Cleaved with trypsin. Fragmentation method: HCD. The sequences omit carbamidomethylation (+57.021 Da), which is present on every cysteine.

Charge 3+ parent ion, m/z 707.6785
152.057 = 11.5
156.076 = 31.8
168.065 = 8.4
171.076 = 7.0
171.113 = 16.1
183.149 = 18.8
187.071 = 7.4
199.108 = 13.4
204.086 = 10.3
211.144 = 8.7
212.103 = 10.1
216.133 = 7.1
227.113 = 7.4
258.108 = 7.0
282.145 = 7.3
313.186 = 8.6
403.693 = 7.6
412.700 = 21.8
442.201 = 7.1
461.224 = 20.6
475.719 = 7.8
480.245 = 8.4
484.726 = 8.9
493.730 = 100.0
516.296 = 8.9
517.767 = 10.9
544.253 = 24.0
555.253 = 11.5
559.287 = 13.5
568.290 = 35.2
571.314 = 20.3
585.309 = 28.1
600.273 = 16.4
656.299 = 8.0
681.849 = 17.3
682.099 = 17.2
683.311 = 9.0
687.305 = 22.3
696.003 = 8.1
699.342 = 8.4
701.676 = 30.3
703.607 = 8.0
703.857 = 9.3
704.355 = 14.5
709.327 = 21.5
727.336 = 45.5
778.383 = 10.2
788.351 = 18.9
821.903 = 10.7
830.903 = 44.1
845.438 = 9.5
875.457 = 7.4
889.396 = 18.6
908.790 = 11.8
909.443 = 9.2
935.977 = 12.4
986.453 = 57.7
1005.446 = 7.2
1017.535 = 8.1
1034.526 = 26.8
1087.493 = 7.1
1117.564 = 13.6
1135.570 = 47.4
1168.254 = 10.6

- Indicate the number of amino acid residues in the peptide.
  Residue count: 22.

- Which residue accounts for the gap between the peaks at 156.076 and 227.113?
  They sit 71.037 apart, and that matches alanine (A) (residue mass 71.037).

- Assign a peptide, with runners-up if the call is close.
  ATGSTHTAPPITPTTSGTSQAH (0.99)

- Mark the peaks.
  y1	156.08
internal-TP-CO	171.11
internal-PI-CO	183.15
internal-TP	199.11
internal-PI	211.14
b3-H2O	212.10
y2	227.11
b9-H2O 2+	403.69
b9 2+	412.70
y4	442.20
b10 2+	461.22
y10-H2O 2+	484.73
y10 2+	493.73
b11 2+	517.77
y11 2+	544.25
b6	555.25
b12-H2O 2+	559.29
b12 2+	568.29
y6	600.27
b7	656.30
y7	687.31
a8	699.34
parent-H2O 3+	701.68
b8-H2O	709.33
b8	727.34
y8	788.35
y9	889.40
y10	986.45
b11	1034.53
y11	1087.49
b12-H2O	1117.56
b12	1135.57

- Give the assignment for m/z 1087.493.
  Assignment for m/z 1087.493: y11, i.e. the last 11 residues (TPTTSGTSQAH), charge 1+.